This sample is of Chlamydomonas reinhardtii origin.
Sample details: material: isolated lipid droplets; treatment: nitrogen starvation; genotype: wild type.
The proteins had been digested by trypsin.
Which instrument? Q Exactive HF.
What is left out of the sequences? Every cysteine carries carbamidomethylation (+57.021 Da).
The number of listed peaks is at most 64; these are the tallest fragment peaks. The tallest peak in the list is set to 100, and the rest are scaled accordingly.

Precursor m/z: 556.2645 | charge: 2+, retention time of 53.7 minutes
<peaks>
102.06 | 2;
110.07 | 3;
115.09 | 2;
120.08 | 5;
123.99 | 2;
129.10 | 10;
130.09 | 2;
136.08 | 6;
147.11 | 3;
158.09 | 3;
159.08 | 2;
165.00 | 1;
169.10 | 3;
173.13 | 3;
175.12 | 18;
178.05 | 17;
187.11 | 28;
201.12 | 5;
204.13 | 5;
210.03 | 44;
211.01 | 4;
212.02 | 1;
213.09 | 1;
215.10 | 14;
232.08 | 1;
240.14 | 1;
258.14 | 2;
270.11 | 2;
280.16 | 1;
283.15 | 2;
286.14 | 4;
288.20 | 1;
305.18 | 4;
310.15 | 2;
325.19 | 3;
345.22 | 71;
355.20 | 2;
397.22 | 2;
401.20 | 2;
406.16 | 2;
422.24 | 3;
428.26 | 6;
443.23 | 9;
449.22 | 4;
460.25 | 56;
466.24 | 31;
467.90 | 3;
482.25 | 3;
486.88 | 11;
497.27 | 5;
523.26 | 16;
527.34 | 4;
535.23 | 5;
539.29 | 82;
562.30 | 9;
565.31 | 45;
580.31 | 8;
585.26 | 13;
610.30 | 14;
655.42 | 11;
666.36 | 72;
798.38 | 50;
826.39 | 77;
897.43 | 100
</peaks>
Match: DVACTVGSFR (99%)
Chemical formula: C46H74N14O16S | Theoretical neutral mass: 1110.5128 Da | Precursor mass error: +1.5 ppm | Explained intensity: 45% | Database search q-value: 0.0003 | Taxon: Chlamydomonas reinhardtii | Order not shown by the fragments: D1-V2, G7-F9
Peak assignments: 897.43 [y8+], 826.39 [y7+], 666.36 [y6+], 565.31 [y5+], 466.24 [y4+], 187.11 [a2+], 175.12 [y1+], 215.10 [b2+], 120.08 [imm. F], 201.12 [TV internal], 286.14 [b3+], 449.22 [y8++], 158.09 [y1-NH3+], 173.13 [TV-CO internal], 258.14 [a3+], 232.08 [AC internal]